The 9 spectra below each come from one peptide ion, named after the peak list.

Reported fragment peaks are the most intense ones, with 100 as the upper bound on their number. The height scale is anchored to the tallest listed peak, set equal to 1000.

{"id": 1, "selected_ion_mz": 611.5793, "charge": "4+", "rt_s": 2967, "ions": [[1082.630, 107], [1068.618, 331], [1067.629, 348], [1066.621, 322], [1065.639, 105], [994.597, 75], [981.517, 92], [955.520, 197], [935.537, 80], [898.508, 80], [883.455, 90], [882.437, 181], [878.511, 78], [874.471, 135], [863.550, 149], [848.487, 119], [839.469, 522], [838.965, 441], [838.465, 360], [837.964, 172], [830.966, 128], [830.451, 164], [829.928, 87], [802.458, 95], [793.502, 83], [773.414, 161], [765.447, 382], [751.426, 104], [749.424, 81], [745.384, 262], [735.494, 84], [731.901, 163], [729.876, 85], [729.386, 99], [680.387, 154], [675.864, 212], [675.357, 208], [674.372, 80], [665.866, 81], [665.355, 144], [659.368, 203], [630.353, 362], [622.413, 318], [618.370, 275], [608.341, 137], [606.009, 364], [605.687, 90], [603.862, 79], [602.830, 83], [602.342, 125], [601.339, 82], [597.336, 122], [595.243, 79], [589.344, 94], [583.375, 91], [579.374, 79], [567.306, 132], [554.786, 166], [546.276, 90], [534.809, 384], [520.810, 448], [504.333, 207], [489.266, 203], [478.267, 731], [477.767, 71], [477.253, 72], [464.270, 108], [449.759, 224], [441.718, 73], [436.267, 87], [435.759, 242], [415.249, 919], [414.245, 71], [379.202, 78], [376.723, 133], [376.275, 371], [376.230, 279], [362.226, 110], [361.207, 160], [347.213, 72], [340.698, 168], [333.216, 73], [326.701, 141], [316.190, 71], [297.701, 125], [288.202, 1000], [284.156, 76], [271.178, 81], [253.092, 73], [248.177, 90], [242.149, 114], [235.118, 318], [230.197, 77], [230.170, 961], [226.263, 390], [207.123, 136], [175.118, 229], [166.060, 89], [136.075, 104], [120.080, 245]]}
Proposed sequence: (+229.16)-ANPFNTPHLQLVHDGLGDLR (confidence 0.99)
PTMs: a TMT 6/10/11-plex tag on the N-terminus
Theoretical neutral mass: 2442.2971 Da
Precursor error: -3.7 ppm
Cleavages seen: 12 of 19
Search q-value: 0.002
Species: Homo sapiens
Order taken from the database: A1-N2, P3-F4, P7-H8, L9-Q10, G15-D18
Annotation:
| m/z | ion |
|---|---|
| 120.080 | imm(F) |
| 175.118 | y1+ |
| 230.170 | whole tag |
| 271.178 | y2-NH3+ |
| 288.202 | y2+ |
| 415.249 | b2+ |
| 441.718 | y8++ |
| 546.276 | b8-NH3++ |
| 554.786 | b8++ |
| 589.344 | int PHLQL |
| 630.353 | y6+ |
| 659.368 | b4+ |
| 675.357 | b10++ |
| 675.864 | b10++ iso1 |
| 731.901 | b11++ |
| 745.384 | y7+ |
| 773.414 | b5+ |
| 874.471 | b6+ |
| 882.437 | y8+ |
| 981.517 | y9+ |

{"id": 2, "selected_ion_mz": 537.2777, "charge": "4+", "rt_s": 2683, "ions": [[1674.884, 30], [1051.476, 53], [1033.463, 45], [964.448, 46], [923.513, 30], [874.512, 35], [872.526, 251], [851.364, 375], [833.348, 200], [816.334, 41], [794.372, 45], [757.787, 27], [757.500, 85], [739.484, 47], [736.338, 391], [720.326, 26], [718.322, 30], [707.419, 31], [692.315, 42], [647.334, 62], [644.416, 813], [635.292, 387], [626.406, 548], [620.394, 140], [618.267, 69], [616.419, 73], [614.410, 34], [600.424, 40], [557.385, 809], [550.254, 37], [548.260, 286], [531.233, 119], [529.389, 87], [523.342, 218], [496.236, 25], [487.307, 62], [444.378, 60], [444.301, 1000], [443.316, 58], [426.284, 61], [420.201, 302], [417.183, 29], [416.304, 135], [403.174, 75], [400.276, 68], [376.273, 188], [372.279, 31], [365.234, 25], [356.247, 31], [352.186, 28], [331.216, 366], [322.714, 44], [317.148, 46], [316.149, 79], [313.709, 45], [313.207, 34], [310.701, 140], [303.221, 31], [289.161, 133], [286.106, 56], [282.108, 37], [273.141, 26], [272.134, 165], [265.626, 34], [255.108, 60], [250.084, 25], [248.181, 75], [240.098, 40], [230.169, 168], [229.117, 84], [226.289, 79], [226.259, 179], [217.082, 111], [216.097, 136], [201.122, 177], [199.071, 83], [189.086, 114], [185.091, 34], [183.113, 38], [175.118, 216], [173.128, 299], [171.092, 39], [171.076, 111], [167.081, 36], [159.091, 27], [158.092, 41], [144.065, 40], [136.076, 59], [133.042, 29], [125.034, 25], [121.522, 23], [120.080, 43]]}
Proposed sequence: (+229.16)-GISC(+57.02)M(+15.99)NTTLSESPFK(+229.16) (confidence 0.90)
PTMs: a TMT 6/10/11-plex tag on the N-terminus, carbamidomethylation on C4, oxidation on M5 and a TMT 6/10/11-plex tag on K15
Theoretical neutral mass: 2145.0852 Da
Precursor error: -1.6 ppm
Cleavages seen: 9 of 14
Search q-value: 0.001
Species: Homo sapiens
Order taken from the database: G1-I2, N6-L9, S10-E11
Annotation:
| m/z | ion |
|---|---|
| 120.080 | imm(F) |
| 133.042 | imm(C(cam)) |
| 230.169 | whole tag |
| 310.701 | y3++ |
| 372.279 | a2+ |
| 376.273 | y1+ |
| 400.276 | b2+ |
| 487.307 | b3+ |
| 523.342 | y2+ |
| 620.394 | y3+ |
| 647.334 | b4+ |
| 707.419 | y4+ |
| 794.372 | b5+ |
| 923.513 | y6+ |

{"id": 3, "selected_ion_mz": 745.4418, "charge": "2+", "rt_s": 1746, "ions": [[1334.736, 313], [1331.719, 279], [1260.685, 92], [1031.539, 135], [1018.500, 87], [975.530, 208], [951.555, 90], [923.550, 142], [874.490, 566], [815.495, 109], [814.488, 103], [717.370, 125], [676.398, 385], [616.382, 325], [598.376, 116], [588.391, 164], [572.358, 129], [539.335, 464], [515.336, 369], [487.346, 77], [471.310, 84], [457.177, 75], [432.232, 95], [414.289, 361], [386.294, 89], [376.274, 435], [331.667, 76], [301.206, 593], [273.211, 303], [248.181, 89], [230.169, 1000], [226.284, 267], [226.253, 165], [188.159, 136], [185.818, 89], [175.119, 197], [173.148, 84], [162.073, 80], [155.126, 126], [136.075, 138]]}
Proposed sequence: (+229.16)-ALTTPTHYK(+229.16) (confidence 0.99)
PTMs: a TMT 6/10/11-plex tag on the N-terminus and a TMT 6/10/11-plex tag on K9
Theoretical neutral mass: 1488.8706 Da
Precursor error: -1.0 ppm
Cleavages seen: 7 of 8
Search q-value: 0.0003
Species: Homo sapiens
Order taken from the database: P5-T6
Annotation:
| m/z | ion |
|---|---|
| 136.075 | imm(Y) |
| 230.169 | whole tag |
| 273.211 | a1+ |
| 301.206 | b1+ |
| 376.274 | y1+ |
| 386.294 | a2+ |
| 414.289 | b2+ |
| 487.346 | a3+ |
| 515.336 | b3+ |
| 539.335 | y2+ |
| 588.391 | a4+ |
| 598.376 | b4-H2O+ |
| 616.382 | b4+ |
| 676.398 | y3+ |
| 814.488 | b6+ |
| 874.490 | y5+ |
| 975.530 | y6+ |

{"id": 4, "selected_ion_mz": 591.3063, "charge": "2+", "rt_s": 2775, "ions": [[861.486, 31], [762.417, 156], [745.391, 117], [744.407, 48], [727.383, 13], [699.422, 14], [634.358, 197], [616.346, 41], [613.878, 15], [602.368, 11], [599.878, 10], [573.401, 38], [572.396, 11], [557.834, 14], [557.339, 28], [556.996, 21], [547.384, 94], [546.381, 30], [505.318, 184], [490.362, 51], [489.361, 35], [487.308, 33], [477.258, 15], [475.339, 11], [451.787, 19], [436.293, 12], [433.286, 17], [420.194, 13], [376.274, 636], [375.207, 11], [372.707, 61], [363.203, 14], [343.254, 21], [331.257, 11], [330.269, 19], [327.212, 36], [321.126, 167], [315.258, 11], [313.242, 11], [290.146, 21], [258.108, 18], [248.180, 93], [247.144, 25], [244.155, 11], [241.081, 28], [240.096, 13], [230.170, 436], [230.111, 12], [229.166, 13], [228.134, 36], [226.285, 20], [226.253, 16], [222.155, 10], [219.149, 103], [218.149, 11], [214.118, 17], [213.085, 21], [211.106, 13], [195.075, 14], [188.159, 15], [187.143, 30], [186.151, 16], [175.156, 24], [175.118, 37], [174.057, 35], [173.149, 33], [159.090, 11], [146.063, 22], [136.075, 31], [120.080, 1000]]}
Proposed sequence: (+42.01)-MFVQEEK(+229.16) (confidence 0.99)
PTMs: acetylation on the N-terminus and a TMT 6/10/11-plex tag on K7
Theoretical neutral mass: 1180.6001 Da
Precursor error: -1.7 ppm
Cleavages seen: 6 of 6
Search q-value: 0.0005
Species: Homo sapiens
Order taken from the database: none
Annotation:
| m/z | ion |
|---|---|
| 120.080 | imm(F) |
| 146.063 | a1+ |
| 174.057 | b1+ |
| 219.149 | int FV-CO |
| 228.134 | int VQ |
| 230.111 | int QE-CO |
| 230.170 | whole tag |
| 240.096 | int QE-H2O |
| 247.144 | int FV |
| 258.108 | int QE |
| 321.126 | b2+ |
| 372.707 | y4-H2O++ |
| 376.274 | y1+ |
| 420.194 | b3+ |
| 487.308 | y2-H2O+ |
| 505.318 | y2+ |
| 616.346 | y3-H2O+ |
| 634.358 | y3+ |
| 744.407 | y4-H2O+ |
| 745.391 | y4-NH3+ |
| 762.417 | y4+ |
| 861.486 | y5+ |

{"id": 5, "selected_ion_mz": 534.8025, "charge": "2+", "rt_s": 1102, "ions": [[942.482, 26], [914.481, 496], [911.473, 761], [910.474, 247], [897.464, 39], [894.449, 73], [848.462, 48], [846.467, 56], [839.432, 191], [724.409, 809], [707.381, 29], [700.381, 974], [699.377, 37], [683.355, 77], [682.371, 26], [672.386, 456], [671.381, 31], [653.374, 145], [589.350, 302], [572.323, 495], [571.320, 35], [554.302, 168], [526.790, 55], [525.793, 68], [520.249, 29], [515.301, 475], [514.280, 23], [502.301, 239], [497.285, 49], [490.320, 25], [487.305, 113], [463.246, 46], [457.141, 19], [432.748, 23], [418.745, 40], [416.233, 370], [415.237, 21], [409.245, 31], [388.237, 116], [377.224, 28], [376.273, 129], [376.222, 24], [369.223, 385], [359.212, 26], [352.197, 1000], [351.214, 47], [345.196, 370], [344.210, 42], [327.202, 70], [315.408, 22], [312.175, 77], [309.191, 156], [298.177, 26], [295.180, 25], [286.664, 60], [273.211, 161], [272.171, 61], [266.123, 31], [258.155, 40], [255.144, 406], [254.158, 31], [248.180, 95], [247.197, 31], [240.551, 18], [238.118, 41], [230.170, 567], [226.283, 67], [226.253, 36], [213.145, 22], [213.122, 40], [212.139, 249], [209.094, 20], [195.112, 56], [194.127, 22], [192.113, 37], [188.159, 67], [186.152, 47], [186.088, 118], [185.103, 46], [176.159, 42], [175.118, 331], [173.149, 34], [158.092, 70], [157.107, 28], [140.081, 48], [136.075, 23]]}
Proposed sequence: (+229.16)-DAVGQPPR (confidence 0.99)
PTMs: a TMT 6/10/11-plex tag on the N-terminus
Theoretical neutral mass: 1067.5926 Da
Precursor error: -2.1 ppm
Cleavages seen: 7 of 7
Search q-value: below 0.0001
Species: Homo sapiens
Order taken from the database: none
Annotation:
| m/z | ion |
|---|---|
| 157.107 | y1-H2O+ |
| 158.092 | y1-NH3+ |
| 175.118 | y1+ |
| 186.088 | int GQ |
| 195.112 | int PP |
| 230.170 | whole tag |
| 254.158 | y2-H2O+ |
| 255.144 | y2-NH3+ |
| 272.171 | y2+ |
| 345.196 | b1+ |
| 351.214 | y3-H2O+ |
| 352.197 | y3-NH3+ |
| 369.223 | y3+ |
| 388.237 | a2+ |
| 416.233 | b2+ |
| 487.305 | a3+ |
| 497.285 | y4+ |
| 515.301 | b3+ |
| 525.793 | precursor-H2O++ |
| 554.302 | y5+ |
| 572.323 | b4+ |
| 653.374 | y6+ |
| 672.386 | a5+ |
| 682.371 | b5-H2O+ |
| 683.355 | b5-NH3+ |
| 700.381 | b5+ |
| 707.381 | y7-NH3+ |
| 724.409 | y7+ |

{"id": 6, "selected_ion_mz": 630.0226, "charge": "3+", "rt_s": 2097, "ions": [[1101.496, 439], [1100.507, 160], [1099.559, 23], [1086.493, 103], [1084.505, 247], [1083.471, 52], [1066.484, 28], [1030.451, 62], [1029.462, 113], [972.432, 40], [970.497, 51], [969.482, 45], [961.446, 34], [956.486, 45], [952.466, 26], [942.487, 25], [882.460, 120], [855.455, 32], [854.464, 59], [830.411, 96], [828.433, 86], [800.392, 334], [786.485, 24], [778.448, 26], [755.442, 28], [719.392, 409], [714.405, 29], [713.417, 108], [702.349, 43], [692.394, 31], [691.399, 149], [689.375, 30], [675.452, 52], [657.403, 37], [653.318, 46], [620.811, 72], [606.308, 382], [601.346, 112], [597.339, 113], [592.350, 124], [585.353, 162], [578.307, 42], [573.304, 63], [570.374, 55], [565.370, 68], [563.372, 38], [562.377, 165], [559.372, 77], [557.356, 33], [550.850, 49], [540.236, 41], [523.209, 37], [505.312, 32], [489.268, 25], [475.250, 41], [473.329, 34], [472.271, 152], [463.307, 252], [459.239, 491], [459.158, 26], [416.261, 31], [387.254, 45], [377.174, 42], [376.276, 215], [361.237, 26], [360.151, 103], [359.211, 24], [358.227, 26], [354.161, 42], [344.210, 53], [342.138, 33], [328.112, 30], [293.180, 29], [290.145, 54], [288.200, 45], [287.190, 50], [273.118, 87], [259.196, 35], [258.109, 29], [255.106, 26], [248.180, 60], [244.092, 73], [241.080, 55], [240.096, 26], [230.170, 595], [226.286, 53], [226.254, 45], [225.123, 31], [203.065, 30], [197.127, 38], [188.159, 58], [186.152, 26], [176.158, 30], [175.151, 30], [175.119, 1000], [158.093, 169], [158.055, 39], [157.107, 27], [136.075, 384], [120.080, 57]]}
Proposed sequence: (+229.16)-NQIQDQEQLVSK(+229.16) (confidence 0.90)
PTMs: a TMT 6/10/11-plex tag on the N-terminus and a TMT 6/10/11-plex tag on K12
Theoretical neutral mass: 1887.0467 Da
Precursor error: -0.4 ppm
Cleavages seen: 10 of 11
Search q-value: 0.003
Species: Homo sapiens
Order taken from the database: E7-Q8
Annotation:
| m/z | ion |
|---|---|
| 230.170 | whole tag |
| 344.210 | b1+ |
| 376.276 | y1+ |
| 463.307 | y2+ |
| 472.271 | b2+ |
| 557.356 | a3+ |
| 562.377 | y3+ |
| 585.353 | b3+ |
| 675.452 | y4+ |
| 713.417 | b4+ |
| 786.485 | y5-NH3+ |
| 828.433 | b5+ |
| 956.486 | b6+ |

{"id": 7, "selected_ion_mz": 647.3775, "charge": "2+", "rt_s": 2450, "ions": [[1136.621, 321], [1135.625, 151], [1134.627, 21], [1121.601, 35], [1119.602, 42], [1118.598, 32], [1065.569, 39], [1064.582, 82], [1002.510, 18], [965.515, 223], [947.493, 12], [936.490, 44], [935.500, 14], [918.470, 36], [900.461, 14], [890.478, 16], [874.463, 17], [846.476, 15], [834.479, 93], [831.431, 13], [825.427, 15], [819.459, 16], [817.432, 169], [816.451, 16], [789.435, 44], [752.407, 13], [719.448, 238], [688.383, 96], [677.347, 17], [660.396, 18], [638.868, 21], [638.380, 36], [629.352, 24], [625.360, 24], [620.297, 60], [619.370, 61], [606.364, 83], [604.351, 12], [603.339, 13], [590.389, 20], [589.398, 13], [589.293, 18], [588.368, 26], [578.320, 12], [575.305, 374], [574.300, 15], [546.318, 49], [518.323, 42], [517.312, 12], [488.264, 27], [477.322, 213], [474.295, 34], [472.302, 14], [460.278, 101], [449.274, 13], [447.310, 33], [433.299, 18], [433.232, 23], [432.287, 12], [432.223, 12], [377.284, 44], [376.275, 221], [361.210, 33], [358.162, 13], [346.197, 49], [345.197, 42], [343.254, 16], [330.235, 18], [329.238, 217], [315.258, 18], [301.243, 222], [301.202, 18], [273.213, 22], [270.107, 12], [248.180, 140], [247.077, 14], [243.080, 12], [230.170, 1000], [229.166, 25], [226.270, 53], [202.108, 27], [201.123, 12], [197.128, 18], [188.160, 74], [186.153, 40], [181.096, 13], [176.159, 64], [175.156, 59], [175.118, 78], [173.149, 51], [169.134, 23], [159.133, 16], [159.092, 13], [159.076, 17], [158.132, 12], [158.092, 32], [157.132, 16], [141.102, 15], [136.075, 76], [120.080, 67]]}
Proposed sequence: (+229.16)-VMDLETK(+229.16) (confidence 0.99)
PTMs: a TMT 6/10/11-plex tag on the N-terminus and a TMT 6/10/11-plex tag on K7
Theoretical neutral mass: 1292.7416 Da
Precursor error: -0.9 ppm
Cleavages seen: 6 of 6
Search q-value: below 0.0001
Species: Homo sapiens
Order taken from the database: none
Annotation:
| m/z | ion |
|---|---|
| 230.170 | whole tag |
| 301.243 | a1+ |
| 329.238 | b1+ |
| 358.162 | int DLE |
| 376.275 | y1+ |
| 432.287 | a2+ |
| 460.278 | b2+ |
| 477.322 | y2+ |
| 575.305 | b3+ |
| 606.364 | y3+ |
| 638.868 | precursor-NH3++ |
| 660.396 | a4+ |
| 688.383 | b4+ |
| 719.448 | y4+ |
| 789.435 | a5+ |
| 817.432 | b5+ |
| 834.479 | y5+ |
| 890.478 | a6+ |
| 900.461 | b6-H2O+ |
| 918.470 | b6+ |
| 965.515 | y6+ |

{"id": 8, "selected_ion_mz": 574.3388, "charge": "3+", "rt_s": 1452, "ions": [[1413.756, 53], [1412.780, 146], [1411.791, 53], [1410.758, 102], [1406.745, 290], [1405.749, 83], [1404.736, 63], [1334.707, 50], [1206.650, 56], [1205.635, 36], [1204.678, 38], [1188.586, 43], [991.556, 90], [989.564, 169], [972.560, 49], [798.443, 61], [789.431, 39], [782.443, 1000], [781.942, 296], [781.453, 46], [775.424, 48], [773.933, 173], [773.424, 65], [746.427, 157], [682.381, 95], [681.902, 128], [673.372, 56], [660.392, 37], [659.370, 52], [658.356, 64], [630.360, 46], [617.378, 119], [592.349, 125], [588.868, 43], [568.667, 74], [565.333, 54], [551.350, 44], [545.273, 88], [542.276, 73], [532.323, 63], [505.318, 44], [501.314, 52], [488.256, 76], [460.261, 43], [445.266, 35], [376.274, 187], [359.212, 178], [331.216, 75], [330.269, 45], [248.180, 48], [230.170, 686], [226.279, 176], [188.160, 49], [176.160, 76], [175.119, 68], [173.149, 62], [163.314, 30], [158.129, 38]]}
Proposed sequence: (+229.16)-EEGINK(+229.16)SEK(+229.16) (confidence 0.99)
PTMs: a TMT 6/10/11-plex tag on the N-terminus, a TMT 6/10/11-plex tag on K6 and a TMT 6/10/11-plex tag on K9
Theoretical neutral mass: 1719.9975 Da
Precursor error: -1.7 ppm
Cleavages seen: 7 of 8
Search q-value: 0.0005
Species: Homo sapiens
Order taken from the database: N5-K6
Annotation:
| m/z | ion |
|---|---|
| 230.170 | whole tag |
| 331.216 | a1+ |
| 359.212 | b1+ |
| 376.274 | y1+ |
| 460.261 | a2+ |
| 488.256 | b2+ |
| 505.318 | y2+ |
| 532.323 | y5++ |
| 545.273 | b3+ |
| 565.333 | b6++ |
| 568.667 | precursor-NH3+++ |
| 588.868 | y6++ |
| 592.349 | y3+ |
| 617.378 | y7++ |
| 630.360 | a4+ |
| 658.356 | b4+ |
| 673.372 | b8++ |
| 681.902 | y8++ |

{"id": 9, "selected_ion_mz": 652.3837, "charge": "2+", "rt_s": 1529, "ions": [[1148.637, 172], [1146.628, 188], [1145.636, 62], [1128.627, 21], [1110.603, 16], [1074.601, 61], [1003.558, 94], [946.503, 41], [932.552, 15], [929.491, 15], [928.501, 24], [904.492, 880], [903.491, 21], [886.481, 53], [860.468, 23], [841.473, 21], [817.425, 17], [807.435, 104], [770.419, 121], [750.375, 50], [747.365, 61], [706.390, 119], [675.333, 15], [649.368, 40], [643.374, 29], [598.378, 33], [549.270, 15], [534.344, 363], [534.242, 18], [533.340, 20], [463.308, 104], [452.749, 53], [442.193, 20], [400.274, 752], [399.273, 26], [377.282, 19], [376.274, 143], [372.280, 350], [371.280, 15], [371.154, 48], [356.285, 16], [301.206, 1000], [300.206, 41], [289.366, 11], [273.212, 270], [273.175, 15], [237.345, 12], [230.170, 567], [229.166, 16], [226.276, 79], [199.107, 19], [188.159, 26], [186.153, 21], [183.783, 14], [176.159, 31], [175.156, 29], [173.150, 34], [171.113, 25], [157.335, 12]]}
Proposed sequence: (+229.16)-AVPTGDASK(+229.16) (confidence 0.99)
PTMs: a TMT 6/10/11-plex tag on the N-terminus and a TMT 6/10/11-plex tag on K9
Theoretical neutral mass: 1302.7549 Da
Precursor error: -1.6 ppm
Cleavages seen: 8 of 8
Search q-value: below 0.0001
Species: Homo sapiens
Order taken from the database: none
Annotation:
| m/z | ion |
|---|---|
| 171.113 | int PT-CO |
| 199.107 | int PT |
| 230.170 | whole tag |
| 273.212 | a1+ |
| 301.206 | b1+ |
| 371.154 | int PTGD |
| 372.280 | a2+ |
| 376.274 | y1+ |
| 400.274 | b2+ |
| 442.193 | int PTGDA |
| 452.749 | y7++ |
| 463.308 | y2+ |
| 534.344 | y3+ |
| 598.378 | b4+ |
| 643.374 | precursor-H2O++ |
| 649.368 | y4+ |
| 706.390 | y5+ |
| 770.419 | b6+ |
| 807.435 | y6+ |
| 886.481 | y7-H2O+ |
| 904.492 | y7+ |
| 1003.558 | y8+ |

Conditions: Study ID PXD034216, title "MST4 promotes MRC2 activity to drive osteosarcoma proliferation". The analysed material came from Homo sapiens. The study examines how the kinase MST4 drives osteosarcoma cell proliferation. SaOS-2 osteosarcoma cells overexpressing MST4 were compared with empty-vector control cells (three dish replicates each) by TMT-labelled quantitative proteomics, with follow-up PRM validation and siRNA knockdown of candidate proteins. The sample: strain: SaOS-2; material: osteosarcoma cells; tmt mix: MST4 overexpression and empty vector control, three replicates each. enzyme=trypsin. Instrument = Orbitrap Fusion; fragmentation = HCD.